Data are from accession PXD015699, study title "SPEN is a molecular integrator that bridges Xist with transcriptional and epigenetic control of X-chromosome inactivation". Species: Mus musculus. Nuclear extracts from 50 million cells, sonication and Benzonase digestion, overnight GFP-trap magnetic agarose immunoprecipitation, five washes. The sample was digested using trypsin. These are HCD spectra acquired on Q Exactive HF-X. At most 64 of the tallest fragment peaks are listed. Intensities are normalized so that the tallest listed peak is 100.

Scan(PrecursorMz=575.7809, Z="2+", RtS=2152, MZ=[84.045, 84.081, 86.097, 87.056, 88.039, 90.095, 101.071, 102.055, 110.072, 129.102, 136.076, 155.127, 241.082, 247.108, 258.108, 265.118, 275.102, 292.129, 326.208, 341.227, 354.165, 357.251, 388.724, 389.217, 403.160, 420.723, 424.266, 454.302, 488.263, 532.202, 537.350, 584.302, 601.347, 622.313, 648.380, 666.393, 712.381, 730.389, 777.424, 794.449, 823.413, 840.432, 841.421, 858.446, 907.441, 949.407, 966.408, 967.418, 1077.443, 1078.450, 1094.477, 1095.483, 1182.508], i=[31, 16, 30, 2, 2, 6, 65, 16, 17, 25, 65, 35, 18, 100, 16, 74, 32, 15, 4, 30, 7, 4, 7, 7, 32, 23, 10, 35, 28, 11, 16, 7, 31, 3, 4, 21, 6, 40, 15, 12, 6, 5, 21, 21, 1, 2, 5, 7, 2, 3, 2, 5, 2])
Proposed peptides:
* EYQELM[+15.9949]SVK[+8.0142] - 0.99
Modified residues: oxidation on M6 and a heavy SILAC label on K9 | Molecular formula: C43[13C]6H79N9[15N]2O18S | Theoretical neutral mass: 1149.5467 Da | Mass error: +0.5 ppm | Cleavages seen: 6 of 8 | Residues whose order the peaks leave open: E1-Y2, S7-V8
Ion assignments:
84.05 Imm-E-H2O
86.10 Imm-L/I
101.07 Imm-Q
102.06 a_1
136.08 Imm-Y
155.13 y_1
258.11 int QE
265.12 a_2
275.10 b_2-H2O
292.13 int YQ
341.23 y_3
403.16 b_3-H2O
420.72 y_7-H2O++
424.27 y_4-CH4SO
488.26 y_4
532.20 b_4-H2O
537.35 y_5-CH4SO
601.35 y_5
666.39 y_6-CH4SO
712.38 y_6-H2O
730.39 y_6
794.45 y_7-CH4SO
840.43 y_7-H2O
841.42 y_7-NH3
858.45 y_7